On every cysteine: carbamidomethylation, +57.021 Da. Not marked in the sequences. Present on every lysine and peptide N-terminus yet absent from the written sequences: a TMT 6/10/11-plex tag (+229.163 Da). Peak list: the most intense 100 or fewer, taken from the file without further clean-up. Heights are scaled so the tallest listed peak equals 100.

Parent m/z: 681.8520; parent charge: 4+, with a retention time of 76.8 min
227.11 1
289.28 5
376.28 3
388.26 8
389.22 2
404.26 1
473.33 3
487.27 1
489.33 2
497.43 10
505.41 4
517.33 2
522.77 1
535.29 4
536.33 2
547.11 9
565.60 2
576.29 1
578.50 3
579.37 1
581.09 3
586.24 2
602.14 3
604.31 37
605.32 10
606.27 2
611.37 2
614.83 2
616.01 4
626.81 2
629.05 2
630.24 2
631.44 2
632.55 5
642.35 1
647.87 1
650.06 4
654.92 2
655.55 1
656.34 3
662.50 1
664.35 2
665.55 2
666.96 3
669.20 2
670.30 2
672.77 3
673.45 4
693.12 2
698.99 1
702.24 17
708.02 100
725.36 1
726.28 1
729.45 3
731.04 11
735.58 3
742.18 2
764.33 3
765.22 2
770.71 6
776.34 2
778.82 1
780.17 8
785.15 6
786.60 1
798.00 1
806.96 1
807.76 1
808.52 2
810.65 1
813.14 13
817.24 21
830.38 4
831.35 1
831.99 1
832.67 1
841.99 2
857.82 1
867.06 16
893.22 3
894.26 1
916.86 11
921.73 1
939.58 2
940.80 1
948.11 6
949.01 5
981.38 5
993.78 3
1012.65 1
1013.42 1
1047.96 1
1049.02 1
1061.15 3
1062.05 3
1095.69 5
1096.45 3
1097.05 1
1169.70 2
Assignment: TSSVPEYVYNLHLVENDFVGGR
Match probability: 99%
Modified residues: only the fixed ones
Theoretical neutral mass: 2723.3758 Da
Mass error: +1.1 ppm
Protein: Plakophilin-2 (PKP2, Q99959)
Protein positions: 80-101
Neutral mass: 2723.379 Da
Residues whose order the peaks leave open: T1-S3, P5-E6, Y7-V8, N10-L13, N16-D17, G20-R22
Peak identities:
289.28: y3 +GGR
388.26: y4 +V
535.29: y5 +F
764.33: y7 +ND
735.58: y13++
817.24: y14++ +Y
948.11: y16++ +YV
1061.15: y18++ +PE
708.02: y18+++
505.41: b3 +TSS
604.31: b4 +V
830.38: b6 +PE
547.11: b8++ +YV
867.06: b13++
916.86: b14++ +V
1095.69: b17++ +END
517.33: y5-H2O
586.24: b4-H2O
389.22: y4 13C
536.33: y5 13C
605.32: b4 13C
765.22: y7 13C
831.35: b6 13C

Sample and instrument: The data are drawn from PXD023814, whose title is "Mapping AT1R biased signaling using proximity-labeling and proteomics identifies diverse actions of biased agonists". organism=Homo sapiens. Doxycycline-induced AT1R-APEX cells, biotin-phenol/H2O2 labeling, TCA precipitation, streptavidin enrichment, LysC/trypsin on-bead digestion, SL-TMT labeling and pooling, Sep-Pak C18; Orbitrap Fusion / Fusion Lumos LC-MS/MS. Sample conditions: material: cells (streptavidin-enriched proximity-labeled proteins); genotype: doxycycline-inducible AT1R-APEX overexpression; extract: biotin-streptavidin enrichment; method: TMT multiplexed labeling, Orbitrap. Proteins were cut into peptides with trypsin. Fragmentation | CID. Fragment tolerance: 0.5 m/z.